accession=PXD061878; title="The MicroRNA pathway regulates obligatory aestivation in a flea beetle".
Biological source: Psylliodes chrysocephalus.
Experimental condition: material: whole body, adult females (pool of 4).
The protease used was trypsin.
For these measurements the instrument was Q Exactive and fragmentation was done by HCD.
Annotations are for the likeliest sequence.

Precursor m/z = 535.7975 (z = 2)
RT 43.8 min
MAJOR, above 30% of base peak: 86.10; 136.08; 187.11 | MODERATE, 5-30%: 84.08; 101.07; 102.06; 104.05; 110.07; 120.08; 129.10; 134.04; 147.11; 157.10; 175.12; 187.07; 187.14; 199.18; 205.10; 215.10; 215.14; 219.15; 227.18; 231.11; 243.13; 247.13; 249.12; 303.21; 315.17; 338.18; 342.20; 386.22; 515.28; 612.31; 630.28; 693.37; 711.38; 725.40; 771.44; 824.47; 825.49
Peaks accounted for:
| m/z | ion |
|---|---|
| 134.04 | y1 +D |
| 247.13 | y2 +L |
| 711.38 | b6 |
| 824.47 | b7 +I |
| 342.20 | y3-H2O |
| 693.37 | b6-H2O |
| 187.14 | internal TL-CO |
| 199.18 | internal LI-CO |
| 215.14 | internal TL |
| 227.18 | internal LI |
| 612.31 | internal PYHTL |
| 725.40 | internal PYHTLI |
| 86.10 | imm. L/I |
| 110.07 | imm. H |
| 136.08 | imm. Y |
Ranking:
1. VPYHTLILD (fairly confident)
Modifications: none
Calculated mass: 1069.5808 Da
Mass error: -0.3 ppm
Intensity explained: 51%
Bond coverage: 3 of 8
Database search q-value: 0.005
Observed mass: 1069.580 Da
Residues the ladder does not order: V1-L6